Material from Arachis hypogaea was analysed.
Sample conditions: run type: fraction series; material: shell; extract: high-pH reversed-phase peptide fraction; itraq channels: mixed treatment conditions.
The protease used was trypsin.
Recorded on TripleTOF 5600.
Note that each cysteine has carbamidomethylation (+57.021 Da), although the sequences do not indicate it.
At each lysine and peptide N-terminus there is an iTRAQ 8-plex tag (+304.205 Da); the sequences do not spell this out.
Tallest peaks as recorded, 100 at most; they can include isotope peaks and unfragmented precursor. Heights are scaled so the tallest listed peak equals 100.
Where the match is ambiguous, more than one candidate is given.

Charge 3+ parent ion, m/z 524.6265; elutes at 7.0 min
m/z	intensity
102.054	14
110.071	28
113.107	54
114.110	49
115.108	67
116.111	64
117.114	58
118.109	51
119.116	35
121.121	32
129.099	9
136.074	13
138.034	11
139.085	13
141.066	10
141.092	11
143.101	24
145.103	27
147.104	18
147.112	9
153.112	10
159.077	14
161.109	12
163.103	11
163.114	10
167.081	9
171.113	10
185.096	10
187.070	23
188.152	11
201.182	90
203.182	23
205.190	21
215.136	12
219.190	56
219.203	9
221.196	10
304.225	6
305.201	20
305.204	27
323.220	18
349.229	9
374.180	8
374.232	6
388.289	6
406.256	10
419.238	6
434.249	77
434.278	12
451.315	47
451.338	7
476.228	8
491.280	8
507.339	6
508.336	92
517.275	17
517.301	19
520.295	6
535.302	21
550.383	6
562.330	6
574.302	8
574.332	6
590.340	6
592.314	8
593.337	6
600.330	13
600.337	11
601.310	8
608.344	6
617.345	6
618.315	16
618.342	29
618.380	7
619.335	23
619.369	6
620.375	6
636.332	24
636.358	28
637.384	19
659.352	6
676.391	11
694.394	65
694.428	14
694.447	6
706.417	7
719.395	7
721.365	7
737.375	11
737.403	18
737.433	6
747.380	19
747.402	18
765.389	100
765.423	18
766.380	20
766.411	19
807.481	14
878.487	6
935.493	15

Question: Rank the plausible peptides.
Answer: ETTEIGEGK
Conf.: very high, 99%

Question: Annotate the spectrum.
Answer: 451.315 y1, 508.336 y2, 637.384 y3, 694.394 y4, 807.481 y5, 434.249 b1, 535.302 b2, 636.358 b3, 765.389 b4, 878.487 b5, 935.493 b6, 619.369 y3-H2O, 676.391 y4-H2O, 517.301 b2-H2O, 618.342 b3-H2O, 747.380 b4-H2O, 406.256 a1, 608.344 a3, 102.054 immonium E, 113.107 reporter, 114.110 reporter, 115.108 reporter, 116.111 reporter, 117.114 reporter, 118.109 reporter, 119.116 reporter, 121.121 reporter

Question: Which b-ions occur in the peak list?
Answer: b1, b2, b3, b4, b5 and b6.